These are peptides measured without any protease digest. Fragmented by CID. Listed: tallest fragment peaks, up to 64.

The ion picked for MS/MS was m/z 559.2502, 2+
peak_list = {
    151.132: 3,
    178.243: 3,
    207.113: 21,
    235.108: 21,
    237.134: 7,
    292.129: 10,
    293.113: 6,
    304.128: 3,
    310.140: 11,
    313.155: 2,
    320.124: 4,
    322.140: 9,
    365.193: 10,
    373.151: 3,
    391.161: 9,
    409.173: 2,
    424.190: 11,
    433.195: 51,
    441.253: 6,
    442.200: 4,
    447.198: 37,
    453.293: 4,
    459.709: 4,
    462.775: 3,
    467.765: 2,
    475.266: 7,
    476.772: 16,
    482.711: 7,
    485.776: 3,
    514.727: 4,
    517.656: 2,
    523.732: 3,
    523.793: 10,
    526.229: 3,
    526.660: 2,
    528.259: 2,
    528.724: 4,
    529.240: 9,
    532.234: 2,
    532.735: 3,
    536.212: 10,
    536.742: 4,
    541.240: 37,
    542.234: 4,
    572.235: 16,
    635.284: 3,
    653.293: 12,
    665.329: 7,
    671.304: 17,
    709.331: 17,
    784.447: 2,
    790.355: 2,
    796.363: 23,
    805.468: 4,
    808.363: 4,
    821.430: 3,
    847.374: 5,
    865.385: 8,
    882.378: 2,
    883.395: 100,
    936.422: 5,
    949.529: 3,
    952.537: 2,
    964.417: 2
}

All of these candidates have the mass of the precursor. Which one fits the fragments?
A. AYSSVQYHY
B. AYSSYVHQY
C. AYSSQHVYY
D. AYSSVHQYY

B: AYSSYVHQY.

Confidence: 0.99
Annotation:
- 207.113: a2+
- 235.108: b2+
- 237.134: int. VH
- 292.129: y2-H2O+
- 293.113: y2-NH3+
- 304.128: b3-H2O+
- 310.140: y2+
- 322.140: b3+
- 365.193: int. VHQ
- 391.161: b4-H2O+
- 409.173: b4+
- 433.195: y7-H2O++
- 442.200: y7++
- 447.198: y3+
- 459.709: b8-H2O++
- 514.727: y8-H2O++
- 523.732: y8++
- 528.259: y4-H2O+
- 529.240: y4-NH3+
- 572.235: b5+
- 653.293: b6-H2O+
- 671.304: b6+
- 709.331: y5+
- 790.355: b7-H2O+
- 796.363: y6+
- 808.363: b7+
- 865.385: y7-H2O+
- 883.395: y7+
- 936.422: b8+
Probably co-isolated: APKRPPSAFF (2+, m/z 559.31): y2+ 313.155, b4+ 453.293, y6+ 665.329, b8+ 805.468, y7+ 821.430, y8+ 949.529, b9+ 952.537